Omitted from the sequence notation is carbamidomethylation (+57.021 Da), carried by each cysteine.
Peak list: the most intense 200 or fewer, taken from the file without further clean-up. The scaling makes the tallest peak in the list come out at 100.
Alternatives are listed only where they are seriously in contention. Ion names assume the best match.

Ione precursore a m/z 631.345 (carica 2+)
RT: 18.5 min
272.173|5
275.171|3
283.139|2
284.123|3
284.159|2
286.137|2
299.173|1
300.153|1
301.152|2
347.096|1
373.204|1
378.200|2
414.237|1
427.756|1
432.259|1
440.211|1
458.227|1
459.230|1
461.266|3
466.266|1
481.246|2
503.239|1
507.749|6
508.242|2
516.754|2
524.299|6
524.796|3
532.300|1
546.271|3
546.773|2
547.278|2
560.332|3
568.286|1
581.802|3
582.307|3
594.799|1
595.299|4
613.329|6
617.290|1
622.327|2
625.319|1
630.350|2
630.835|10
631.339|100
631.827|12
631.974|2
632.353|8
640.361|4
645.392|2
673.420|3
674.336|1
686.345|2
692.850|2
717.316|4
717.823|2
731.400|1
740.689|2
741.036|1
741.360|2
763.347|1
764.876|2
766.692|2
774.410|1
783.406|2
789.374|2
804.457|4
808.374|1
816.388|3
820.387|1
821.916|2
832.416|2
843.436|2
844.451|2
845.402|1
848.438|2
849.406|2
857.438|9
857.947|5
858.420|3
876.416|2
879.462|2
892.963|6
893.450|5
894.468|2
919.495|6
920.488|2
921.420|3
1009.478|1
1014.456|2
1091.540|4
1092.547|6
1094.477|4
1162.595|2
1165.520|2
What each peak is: 275.171 y3+ +AGK, 461.266 y5+ +SV, 560.332 y6+ +V, 673.420 y7+ +L, 804.457 y8+ +M, 919.495 y9+ +D, 524.299 y10++ +K, 1162.595 y11+ +D, 581.802 y11++, 458.227 b4+, 440.211 b4-H2O+, 783.406 b7-H2O+, 622.327 prec-H2O++, 631.339 prec++, 524.796 y10++ M+1, 582.307 y11++ M+1
Putative IDs:
- VDKDMLVSVAGK (confidence 99%)
Modified residues: none
Elemental formula: C54H96N14O18S
Calculated mass: 1260.6748 Da
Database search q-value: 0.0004
Order not fixed by the main ion series: S8-V9, A10-K12

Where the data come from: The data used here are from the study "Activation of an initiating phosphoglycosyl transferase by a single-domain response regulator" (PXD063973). The material is from Myxococcus xanthus DK 1622. Sample details: strain: DK1622 background; material: cells. Digestion: trypsin. Data were collected with HCD fragmentation on Orbitrap Exploris 480.